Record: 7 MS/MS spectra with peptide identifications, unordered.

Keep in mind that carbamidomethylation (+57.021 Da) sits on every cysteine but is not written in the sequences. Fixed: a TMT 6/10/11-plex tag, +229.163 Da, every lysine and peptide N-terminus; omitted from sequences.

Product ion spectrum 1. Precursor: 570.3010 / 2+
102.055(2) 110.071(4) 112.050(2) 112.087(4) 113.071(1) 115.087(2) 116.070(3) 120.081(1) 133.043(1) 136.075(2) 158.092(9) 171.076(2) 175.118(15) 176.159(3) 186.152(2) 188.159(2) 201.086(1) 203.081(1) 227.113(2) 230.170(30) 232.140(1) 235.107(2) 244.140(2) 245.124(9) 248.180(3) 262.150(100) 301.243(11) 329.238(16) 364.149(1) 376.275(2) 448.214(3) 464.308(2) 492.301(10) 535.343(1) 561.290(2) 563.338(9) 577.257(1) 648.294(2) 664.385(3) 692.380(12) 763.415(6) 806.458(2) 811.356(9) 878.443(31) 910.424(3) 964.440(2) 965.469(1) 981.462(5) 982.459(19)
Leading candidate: VYAEADSR - 0.99
Precursor mass error: +4.7 ppm | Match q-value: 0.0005
Assignments: {"Imm-E": 102.055, "Imm-R-NH3": 112.087, "Imm-Y": 136.075, "y1-NH3": 158.092, "y1": 175.118, "int AE": 201.086, "whole tag": 230.170, "int YA": 235.107, "y2-H2O": 244.140, "y2-NH3": 245.124, "y2": 262.150, "a1": 301.243, "b1": 329.238, "int YAE": 364.149, "y4": 448.214, "a2": 464.308, "b2": 492.301, "a3": 535.343, "parent-H2O 2+": 561.290, "b3": 563.338, "y5": 577.257, "y6": 648.294, "a4": 664.385, "b4": 692.380, "b5": 763.415, "y7": 811.356, "b6": 878.443, "b7": 965.469}

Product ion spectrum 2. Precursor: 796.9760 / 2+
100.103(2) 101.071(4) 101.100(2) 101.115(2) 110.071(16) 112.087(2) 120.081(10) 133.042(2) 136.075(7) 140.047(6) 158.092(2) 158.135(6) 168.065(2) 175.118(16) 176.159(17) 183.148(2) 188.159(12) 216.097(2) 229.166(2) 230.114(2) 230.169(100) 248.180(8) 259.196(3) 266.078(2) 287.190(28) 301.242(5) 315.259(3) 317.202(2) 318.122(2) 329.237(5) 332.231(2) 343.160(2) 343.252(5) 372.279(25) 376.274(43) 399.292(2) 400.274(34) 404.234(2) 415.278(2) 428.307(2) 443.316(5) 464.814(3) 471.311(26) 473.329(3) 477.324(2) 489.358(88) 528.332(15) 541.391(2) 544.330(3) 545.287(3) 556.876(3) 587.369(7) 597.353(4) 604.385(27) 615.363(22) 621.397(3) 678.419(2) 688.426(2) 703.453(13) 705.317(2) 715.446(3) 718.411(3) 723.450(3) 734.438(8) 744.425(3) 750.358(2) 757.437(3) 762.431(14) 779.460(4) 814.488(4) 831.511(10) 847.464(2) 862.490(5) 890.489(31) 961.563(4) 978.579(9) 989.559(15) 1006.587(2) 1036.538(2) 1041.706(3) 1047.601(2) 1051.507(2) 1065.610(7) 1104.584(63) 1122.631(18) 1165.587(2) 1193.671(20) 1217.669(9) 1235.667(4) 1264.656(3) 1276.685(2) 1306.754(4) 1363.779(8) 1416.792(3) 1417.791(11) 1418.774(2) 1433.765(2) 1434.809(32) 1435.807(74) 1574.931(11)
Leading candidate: GIAGSFQVDLK - 0.99
Precursor mass error: +2.2 ppm | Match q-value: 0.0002
Assignments: {"Imm-Q": 101.071, "Imm-F": 120.081, "int AGS": 216.097, "whole tag": 230.169, "a1": 259.196, "b1": 287.190, "int QVD": 343.160, "a2": 372.279, "y1": 376.274, "b2": 400.274, "a3": 443.316, "b3": 471.311, "y2": 489.358, "b4": 528.332, "a5": 587.369, "b5-H2O": 597.353, "y3": 604.385, "b5": 615.363, "y4": 703.453, "a6": 734.438, "b6-H2O": 744.425, "b6": 762.431, "y5-NH3": 814.488, "y5": 831.511, "a7": 862.490, "b7": 890.489, "a8": 961.563, "y6": 978.579, "b8": 989.559, "y7-H2O": 1047.601, "y7": 1065.610, "b9": 1104.584, "y8": 1122.631, "y9": 1193.671, "b10": 1217.669, "y10": 1306.754}

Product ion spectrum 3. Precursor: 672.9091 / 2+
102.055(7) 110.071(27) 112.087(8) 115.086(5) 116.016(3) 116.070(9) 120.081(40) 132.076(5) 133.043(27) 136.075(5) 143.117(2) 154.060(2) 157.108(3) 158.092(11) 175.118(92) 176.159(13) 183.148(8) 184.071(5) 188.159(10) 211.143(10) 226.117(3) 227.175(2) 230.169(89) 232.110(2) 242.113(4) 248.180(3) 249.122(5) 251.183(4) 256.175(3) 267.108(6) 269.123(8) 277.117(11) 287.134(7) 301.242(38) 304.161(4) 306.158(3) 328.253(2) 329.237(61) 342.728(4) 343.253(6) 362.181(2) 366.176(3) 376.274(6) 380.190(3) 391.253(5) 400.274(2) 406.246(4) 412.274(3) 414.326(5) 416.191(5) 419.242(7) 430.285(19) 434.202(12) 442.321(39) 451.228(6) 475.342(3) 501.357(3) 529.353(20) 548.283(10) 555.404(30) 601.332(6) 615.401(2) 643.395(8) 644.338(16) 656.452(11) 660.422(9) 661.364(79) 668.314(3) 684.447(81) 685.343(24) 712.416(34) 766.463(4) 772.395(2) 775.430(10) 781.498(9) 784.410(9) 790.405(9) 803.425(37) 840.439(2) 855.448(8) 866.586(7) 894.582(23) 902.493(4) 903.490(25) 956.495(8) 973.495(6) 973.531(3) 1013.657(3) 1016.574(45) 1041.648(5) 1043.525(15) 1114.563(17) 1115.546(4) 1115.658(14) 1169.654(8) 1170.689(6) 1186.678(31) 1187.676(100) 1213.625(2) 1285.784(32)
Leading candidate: VILEPLFER - 0.99
Precursor mass error: +1.5 ppm | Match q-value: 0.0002
Assignments: {"Imm-E": 102.055, "Imm-R-NH3": 112.087, "Imm-F": 120.081, "y1-H2O": 157.108, "y1-NH3": 158.092, "y1": 175.118, "int PL-CO": 183.148, "int PL": 211.143, "int IL": 227.175, "whole tag": 230.169, "int FE-CO": 249.122, "int FE": 277.117, "y2-NH3": 287.134, "a1": 301.242, "y2": 304.161, "b1": 329.237, "a2": 414.326, "y3-NH3": 434.202, "b2": 442.321, "y3": 451.228, "b3": 555.404, "y5-NH3": 644.338, "a4": 656.452, "y5": 661.364, "b4": 684.447, "y6-H2O": 772.395, "b5": 781.498, "y6": 790.405, "a6": 866.586, "b6": 894.582, "y7": 903.490, "a7": 1013.657, "y8": 1016.574, "b7": 1041.648, "b8": 1170.689}

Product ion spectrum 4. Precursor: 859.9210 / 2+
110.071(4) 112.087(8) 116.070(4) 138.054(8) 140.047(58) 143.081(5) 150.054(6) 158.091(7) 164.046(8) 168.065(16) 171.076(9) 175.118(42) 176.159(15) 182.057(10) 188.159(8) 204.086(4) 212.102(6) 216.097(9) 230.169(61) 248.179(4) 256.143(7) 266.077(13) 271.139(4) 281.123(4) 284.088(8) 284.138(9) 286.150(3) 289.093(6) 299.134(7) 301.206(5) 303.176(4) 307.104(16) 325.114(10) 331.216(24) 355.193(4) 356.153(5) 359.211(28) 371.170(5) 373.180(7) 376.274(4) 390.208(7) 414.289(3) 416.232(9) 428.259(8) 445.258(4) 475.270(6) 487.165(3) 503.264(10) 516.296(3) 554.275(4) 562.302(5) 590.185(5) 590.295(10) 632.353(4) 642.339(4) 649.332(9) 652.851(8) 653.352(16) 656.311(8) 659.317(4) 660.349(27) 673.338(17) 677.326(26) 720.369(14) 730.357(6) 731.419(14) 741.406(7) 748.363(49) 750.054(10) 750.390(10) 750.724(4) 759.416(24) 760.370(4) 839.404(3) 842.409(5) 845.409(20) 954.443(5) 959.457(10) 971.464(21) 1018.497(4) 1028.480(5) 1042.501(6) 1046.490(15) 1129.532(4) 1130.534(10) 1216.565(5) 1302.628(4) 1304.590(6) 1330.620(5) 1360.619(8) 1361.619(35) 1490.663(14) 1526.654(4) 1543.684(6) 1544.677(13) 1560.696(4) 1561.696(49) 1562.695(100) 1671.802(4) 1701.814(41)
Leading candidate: EGSSSAPNSPWSQR - 0.99
Precursor mass error: +3.0 ppm | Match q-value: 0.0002
Assignments: {"Imm-R-NH3": 112.087, "y1-NH3": 158.091, "y1": 175.118, "whole tag": 230.169, "int PNS-H2O": 281.123, "y2-NH3": 286.150, "int PNS": 299.134, "y2": 303.176, "a1": 331.216, "b1": 359.211, "int SPW": 371.170, "y3-NH3": 373.180, "y3": 390.208, "b2": 416.232, "a3": 475.270, "b3": 503.264, "a4": 562.302, "b4": 590.295, "a5": 649.332, "y5-NH3": 656.311, "b5-H2O": 659.317, "y5": 673.338, "b5": 677.326, "a6": 720.369, "b6-H2O": 730.357, "b6": 748.363, "y6": 760.370, "b7": 845.409, "y8-NH3": 954.443, "b8": 959.457, "y8": 971.464, "a9": 1018.497, "b9-H2O": 1028.480, "y9": 1042.501, "b9": 1046.490, "y10": 1129.532, "y11": 1216.565, "y13": 1360.619}

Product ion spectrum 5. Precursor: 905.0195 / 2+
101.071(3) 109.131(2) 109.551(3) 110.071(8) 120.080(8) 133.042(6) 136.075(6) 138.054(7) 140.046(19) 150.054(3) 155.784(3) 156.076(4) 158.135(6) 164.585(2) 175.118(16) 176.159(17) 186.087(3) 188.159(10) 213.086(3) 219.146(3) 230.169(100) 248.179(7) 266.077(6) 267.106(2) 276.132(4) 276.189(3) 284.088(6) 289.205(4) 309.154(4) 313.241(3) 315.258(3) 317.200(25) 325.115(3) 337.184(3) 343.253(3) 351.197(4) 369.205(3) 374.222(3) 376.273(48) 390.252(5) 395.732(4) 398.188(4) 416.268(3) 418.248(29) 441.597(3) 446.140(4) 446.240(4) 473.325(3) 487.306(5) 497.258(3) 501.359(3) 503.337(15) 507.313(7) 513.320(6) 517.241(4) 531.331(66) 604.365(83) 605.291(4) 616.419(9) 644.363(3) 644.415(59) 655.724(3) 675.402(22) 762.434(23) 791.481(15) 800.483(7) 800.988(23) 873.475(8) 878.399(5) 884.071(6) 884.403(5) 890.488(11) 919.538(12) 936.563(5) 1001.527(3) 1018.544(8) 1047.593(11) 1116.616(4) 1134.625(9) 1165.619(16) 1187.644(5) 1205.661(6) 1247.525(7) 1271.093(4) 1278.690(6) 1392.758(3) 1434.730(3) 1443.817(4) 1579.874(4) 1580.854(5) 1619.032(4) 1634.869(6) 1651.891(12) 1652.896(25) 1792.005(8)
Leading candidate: STLIFQQSAPMK - 0.99
Precursor mass error: -1.5 ppm | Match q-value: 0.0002
Assignments: {"Imm-Q": 101.071, "Imm-F": 120.080, "whole tag": 230.169, "int FQ": 276.132, "a1": 289.205, "b1": 317.200, "y1": 376.273, "a2": 390.252, "b2": 418.248, "a3": 503.337, "y2": 507.313, "b3-H2O": 513.320, "b3": 531.331, "y3": 604.365, "a4": 616.419, "b4": 644.415, "y4": 675.402, "y5": 762.434, "b5": 791.481, "y6-NH3": 873.475, "y6": 890.488, "b6": 919.538, "y7-NH3": 1001.527, "y7": 1018.544, "b7": 1047.593, "b8-H2O": 1116.616, "b8": 1134.625, "y8": 1165.619, "b9-H2O": 1187.644, "b9": 1205.661, "y9": 1278.690}

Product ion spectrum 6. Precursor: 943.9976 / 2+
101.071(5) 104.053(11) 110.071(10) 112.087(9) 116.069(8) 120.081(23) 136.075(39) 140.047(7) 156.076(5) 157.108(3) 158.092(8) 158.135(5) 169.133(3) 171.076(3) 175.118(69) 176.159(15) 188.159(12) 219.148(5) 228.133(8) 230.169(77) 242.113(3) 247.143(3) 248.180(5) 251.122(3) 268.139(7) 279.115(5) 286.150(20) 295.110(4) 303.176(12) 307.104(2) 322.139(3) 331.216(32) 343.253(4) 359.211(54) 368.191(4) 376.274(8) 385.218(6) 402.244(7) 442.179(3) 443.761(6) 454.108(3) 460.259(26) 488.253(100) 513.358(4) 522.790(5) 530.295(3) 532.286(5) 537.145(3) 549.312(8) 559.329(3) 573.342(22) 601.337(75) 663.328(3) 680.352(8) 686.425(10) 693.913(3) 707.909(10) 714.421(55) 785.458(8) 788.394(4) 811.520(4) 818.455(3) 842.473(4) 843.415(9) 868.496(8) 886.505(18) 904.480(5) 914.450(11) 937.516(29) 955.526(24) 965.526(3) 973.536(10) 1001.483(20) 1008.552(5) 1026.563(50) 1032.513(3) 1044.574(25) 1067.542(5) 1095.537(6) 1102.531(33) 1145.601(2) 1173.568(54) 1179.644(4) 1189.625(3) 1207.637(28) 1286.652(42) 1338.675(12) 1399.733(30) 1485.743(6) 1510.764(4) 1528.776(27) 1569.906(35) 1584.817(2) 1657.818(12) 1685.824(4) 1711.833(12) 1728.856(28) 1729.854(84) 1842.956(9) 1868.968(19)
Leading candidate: EELLATSAYMFVQR - 0.99
Precursor mass error: -0.2 ppm | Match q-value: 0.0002
Assignments: {"Imm-Q": 101.071, "Imm-M": 104.053, "Imm-R-NH3": 112.087, "Imm-F": 120.081, "Imm-Y": 136.075, "y1-H2O": 157.108, "y1-NH3": 158.092, "y1": 175.118, "int FV-CO": 219.148, "int VQ": 228.133, "whole tag": 230.169, "int FV": 247.143, "int MF-CO": 251.122, "int MF": 279.115, "y2-NH3": 286.150, "int YM": 295.110, "y2": 303.176, "int SAY": 322.139, "a1": 331.216, "b1": 359.211, "y3-NH3": 385.218, "y3": 402.244, "int YMF": 442.179, "a2": 460.259, "b2": 488.253, "y4-NH3": 532.286, "y4": 549.312, "a3": 573.342, "b3": 601.337, "y5-NH3": 663.328, "y5": 680.352, "a4": 686.425, "b4": 714.421, "b5": 785.458, "y6": 843.415, "b6-H2O": 868.496, "b6": 886.505, "y7": 914.450, "b7-H2O": 955.526, "b7": 973.536, "y8": 1001.483, "b8-H2O": 1026.563, "b8": 1044.574, "y9": 1102.531, "y10": 1173.568, "a9": 1179.644, "b9-H2O": 1189.625, "b9": 1207.637, "y11": 1286.652, "b10": 1338.675, "y12": 1399.733, "b11": 1485.743, "y13-H2O": 1510.764, "y13": 1528.776, "b12": 1584.817}

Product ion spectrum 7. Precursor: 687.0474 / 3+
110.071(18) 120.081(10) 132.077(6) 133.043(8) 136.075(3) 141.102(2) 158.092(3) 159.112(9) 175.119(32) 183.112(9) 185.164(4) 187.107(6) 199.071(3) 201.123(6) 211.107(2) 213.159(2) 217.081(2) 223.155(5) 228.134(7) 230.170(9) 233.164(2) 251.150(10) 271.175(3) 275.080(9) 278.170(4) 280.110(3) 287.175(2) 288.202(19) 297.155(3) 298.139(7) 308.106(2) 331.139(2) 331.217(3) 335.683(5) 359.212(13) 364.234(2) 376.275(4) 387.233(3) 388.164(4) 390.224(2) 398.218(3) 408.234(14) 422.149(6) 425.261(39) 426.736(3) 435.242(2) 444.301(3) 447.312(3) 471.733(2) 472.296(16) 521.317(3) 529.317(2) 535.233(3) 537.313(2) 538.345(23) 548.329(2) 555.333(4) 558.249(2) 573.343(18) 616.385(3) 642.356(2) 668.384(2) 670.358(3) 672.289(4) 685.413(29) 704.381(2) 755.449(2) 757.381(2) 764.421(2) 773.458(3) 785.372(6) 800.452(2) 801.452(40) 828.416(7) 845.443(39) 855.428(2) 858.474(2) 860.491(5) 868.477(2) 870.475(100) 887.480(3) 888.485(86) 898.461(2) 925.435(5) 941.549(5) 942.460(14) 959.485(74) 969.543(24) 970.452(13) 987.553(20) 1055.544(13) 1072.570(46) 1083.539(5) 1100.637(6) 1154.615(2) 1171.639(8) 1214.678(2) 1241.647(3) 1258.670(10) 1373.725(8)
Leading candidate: ELTDISVLNCFIHLR - 0.99
Precursor mass error: +3.3 ppm | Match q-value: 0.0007
Assignments: {"Imm-H": 110.071, "Imm-F": 120.081, "Imm-C(cam)": 133.043, "y1-NH3": 158.092, "int SV-CO": 159.112, "y1": 175.119, "int IS-H2O": 183.112, "int VL-CO": 185.164, "int SV": 187.107, "int TD-H2O": 199.071, "int IS": 201.123, "int VL": 213.159, "int TD": 217.081, "int IH-CO": 223.155, "int LN": 228.134, "whole tag": 230.170, "int IH": 251.150, "y2-NH3": 271.175, "int NC": 275.080, "int CF-CO": 280.110, "y2": 288.202, "int CF": 308.106, "a1": 331.217, "b1": 359.212, "int IHL": 364.234, "int LNC": 388.164, "int FIH": 398.218, "y3-NH3": 408.234, "int NCF": 422.149, "y3": 425.261, "a2": 444.301, "y7-NH3 2+": 471.733, "b2": 472.296, "y4-NH3": 521.317, "int LNCF": 535.233, "y4": 538.345, "b3-H2O": 555.333, "int CFIH": 558.249, "b3": 573.343, "y5-NH3": 668.384, "b4-H2O": 670.358, "y5": 685.413, "a5": 773.458, "b5": 801.452, "y6-NH3": 828.416, "y6": 845.443, "a6": 860.491, "b6-H2O": 870.475, "b6": 888.485, "y7-NH3": 942.460, "y7": 959.485, "b7-H2O": 969.543, "b7": 987.553, "y8-NH3": 1055.544, "y8": 1072.570, "b8": 1100.637, "y9-NH3": 1154.615, "y9": 1171.639, "b9": 1214.678, "y10-NH3": 1241.647, "y10": 1258.670}

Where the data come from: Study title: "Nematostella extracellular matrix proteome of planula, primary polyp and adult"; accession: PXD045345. Sample species: Nematostella vectensis. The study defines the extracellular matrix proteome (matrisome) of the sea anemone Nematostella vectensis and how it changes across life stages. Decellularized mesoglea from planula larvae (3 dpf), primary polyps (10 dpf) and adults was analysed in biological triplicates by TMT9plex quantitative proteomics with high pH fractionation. Enzyme: trypsin. Recorded on Q Exactive.